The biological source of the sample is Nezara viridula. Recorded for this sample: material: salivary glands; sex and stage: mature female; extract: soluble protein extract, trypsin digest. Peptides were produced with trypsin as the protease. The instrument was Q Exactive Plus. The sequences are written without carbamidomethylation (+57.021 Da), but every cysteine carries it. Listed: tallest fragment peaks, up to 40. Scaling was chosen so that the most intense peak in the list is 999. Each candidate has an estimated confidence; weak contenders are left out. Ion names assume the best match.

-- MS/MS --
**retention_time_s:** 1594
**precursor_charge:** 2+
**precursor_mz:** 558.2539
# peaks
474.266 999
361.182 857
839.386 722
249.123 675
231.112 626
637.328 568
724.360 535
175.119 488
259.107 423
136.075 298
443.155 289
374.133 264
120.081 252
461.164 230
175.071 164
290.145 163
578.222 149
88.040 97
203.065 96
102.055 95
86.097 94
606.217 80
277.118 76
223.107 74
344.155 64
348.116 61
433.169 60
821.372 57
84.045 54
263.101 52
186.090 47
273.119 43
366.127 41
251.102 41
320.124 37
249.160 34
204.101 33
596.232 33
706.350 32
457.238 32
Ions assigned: 474.266 (y4), 361.182 (y3), 839.386 (y7), 249.123 (a2), 637.328 (y5), 724.360 (y6), 175.119 (y1), 259.107 (b2-H2O), 136.075 (imm(Y)), 374.133 (b3-H2O), 120.081 (imm(F)), 461.164 (b4-H2O), 175.071 (internal DS-CO), 290.145 (y2), 88.040 (imm(D)), 203.065 (internal DS), 102.055 (a1), 86.097 (imm(L/I)), 277.118 (b2), 223.107 (internal SY-CO), 344.155 (y3-NH3), 348.116 (internal DSY-H2O), 821.372 (y7-H2O), 84.045 (imm(E-H2O)), 263.101 (internal FD), 273.119 (y2-NH3), 366.127 (internal DSY), 251.102 (internal SY), 706.350 (y6-H2O), 457.238 (y4-NH3)
Leading candidate: EFDSYIADR
Estimated probability: 99%
Not ruled out: none found
Modified residues: none | Calculated mass: 1114.4931 Da | Error: +0.1 ppm | Intensity explained: 85% | Backbone bonds with an ion: 7 of 8 | Order taken from the database: E1-F2